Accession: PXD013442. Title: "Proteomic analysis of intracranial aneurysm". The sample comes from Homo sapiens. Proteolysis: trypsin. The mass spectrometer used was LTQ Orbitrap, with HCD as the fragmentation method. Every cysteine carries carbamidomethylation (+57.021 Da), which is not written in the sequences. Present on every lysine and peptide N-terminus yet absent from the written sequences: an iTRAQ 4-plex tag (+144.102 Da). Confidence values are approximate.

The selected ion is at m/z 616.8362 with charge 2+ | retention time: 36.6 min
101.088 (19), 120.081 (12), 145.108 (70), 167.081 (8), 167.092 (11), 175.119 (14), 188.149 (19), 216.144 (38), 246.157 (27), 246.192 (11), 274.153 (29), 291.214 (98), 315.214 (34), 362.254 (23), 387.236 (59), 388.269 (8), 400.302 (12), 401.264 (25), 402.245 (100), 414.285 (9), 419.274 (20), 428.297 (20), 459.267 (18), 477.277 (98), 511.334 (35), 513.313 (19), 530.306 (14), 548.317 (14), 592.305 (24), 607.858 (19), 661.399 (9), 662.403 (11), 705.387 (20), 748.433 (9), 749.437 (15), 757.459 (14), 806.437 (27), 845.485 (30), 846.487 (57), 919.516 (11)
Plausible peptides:
#1 ADQVCINLR	0.80
Measured neutral mass: 1231.658 Da
Ion assignments: cleaved tag = 145.108, y1 = 175.119, a1 = 188.149, b1 = 216.144, y3 = 402.245